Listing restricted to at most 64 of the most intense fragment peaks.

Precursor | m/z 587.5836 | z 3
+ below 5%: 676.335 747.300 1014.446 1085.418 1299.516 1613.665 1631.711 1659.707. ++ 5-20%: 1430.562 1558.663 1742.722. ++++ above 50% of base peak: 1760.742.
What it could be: {"TTKMVDSNHPDYSHE": "90%"}
Mods: none | Elemental formula: C73H109N21O28S | Mass error: -10.3 ppm | Explained intensity: 21% | Cleavages seen: 6 of 14 | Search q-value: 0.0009 | Stretches of unproven order: V5-D6, S7-H9, P10-E15
Fragment assignments:
- 676.335: b6
- 747.300: y6
- 1085.418: y9
- 1299.516: y11
- 1430.562: y12
- 1558.663: y13
- 1659.707: y14

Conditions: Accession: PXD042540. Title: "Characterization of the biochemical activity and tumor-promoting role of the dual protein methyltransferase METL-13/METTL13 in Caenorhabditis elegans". Biological source: Caenorhabditis elegans. The peptides come from proteins digested with Glu-C.